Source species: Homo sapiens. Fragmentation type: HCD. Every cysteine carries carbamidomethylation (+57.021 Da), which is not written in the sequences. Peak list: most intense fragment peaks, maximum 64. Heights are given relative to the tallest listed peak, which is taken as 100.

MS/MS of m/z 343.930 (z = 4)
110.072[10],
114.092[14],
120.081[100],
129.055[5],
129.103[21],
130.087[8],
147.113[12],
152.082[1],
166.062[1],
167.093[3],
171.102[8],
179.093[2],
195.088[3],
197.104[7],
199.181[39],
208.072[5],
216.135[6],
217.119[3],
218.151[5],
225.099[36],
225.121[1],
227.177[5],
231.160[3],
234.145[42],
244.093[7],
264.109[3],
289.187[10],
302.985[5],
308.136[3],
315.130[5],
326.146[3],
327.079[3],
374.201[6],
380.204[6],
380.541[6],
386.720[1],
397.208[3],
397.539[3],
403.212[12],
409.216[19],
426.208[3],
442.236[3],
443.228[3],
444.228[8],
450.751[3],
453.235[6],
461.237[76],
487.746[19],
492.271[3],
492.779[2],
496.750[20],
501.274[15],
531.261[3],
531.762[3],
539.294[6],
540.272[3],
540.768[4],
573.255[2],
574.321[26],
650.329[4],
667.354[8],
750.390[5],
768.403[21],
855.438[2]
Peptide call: FSHTQLRGPDSK
Match confidence: near certain
Elemental formula: C59H93N19O19; Calculated mass: 1371.6895 Da; Explained intensity: 39%; Cleavages seen: 7 of 11; Source protein: Spindlin interactor and repressor of chromatin-binding protein (SPINDOC, Q9BUA3); Protein positions: 279-290; Taxon: Homo sapiens
Ions assigned:
110.072[10] [H immonium],
114.092[14] [?],
120.081[100] [F immonium],
129.055[5] [?],
129.103[21] [y1-H2O],
130.087[8] [y1-NH3],
147.113[12] [y1],
152.082[1] [?],
166.062[1] [?],
167.093[3] [?],
171.102[8] [?],
179.093[2] [?],
195.088[3] [?],
197.104[7] [?],
199.181[39] [?],
208.072[5] [?],
216.135[6] [y2-H2O],
217.119[3] [y2-NH3],
218.151[5] [?],
225.099[36] [?],
225.121[1] [?],
227.177[5] [?],
231.160[3] [?],
234.145[42] [y2],
244.093[7] [?],
264.109[3] [?],
289.187[10] [?],
302.985[5] [?],
308.136[3] [int SHT-H2O],
315.130[5] [?],
326.146[3] [int SHT],
327.079[3] [?],
374.201[6] [?],
380.204[6] [y10(3+)],
380.541[6] [y10(3+) iso1],
386.720[1] [y7(2+)],
397.208[3] [?],
397.539[3] [?],
403.212[12] [?],
409.216[19] [y11(3+)],
426.208[3] [int RGPD],
442.236[3] [y8-NH3(2+)],
443.228[3] [?],
444.228[8] [?],
450.751[3] [y8(2+)],
453.235[6] [?],
461.237[76] [?],
487.746[19] [?],
492.271[3] [y9-H2O(2+)],
492.779[2] [?],
496.750[20] [?],
501.274[15] [y9(2+)],
531.261[3] [?],
531.762[3] [?],
539.294[6] [?],
540.272[3] [?],
540.768[4] [?],
573.255[2] [?],
574.321[26] [?],
650.329[4] [?],
667.354[8] [?],
750.390[5] [?],
768.403[21] [?],
855.438[2] [?]